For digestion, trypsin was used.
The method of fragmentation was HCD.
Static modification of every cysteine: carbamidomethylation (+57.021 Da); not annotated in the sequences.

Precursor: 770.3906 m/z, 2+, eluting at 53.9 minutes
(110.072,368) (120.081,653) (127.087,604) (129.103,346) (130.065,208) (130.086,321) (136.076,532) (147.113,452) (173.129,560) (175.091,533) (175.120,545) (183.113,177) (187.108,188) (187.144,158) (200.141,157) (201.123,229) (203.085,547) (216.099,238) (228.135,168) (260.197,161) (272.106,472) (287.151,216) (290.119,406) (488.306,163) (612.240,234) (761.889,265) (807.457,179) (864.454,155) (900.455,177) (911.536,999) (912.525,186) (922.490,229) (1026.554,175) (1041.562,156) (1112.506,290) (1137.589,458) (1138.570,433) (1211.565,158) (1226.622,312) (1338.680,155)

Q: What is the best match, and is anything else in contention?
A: AMSLSQDATFVELK (99%)

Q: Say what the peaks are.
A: 147.113 = y1+ | 260.197 = y2+ | 488.306 = y4+ | 807.457 = y7+ | 922.490 = y8+ | 1137.589 = y10+ | 203.085 = b2+ | 290.119 = b3+ | 129.103 = y1-H2O+ | 130.086 = y1-NH3+ | 272.106 = b3-H2O+ | 175.091 = a2+ | 761.889 = p-NH3++ | 120.081 = immonium F

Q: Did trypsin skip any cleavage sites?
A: It has none.

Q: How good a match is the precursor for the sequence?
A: m/z calculated: 770.3898. Resulting error: +1.0 ppm.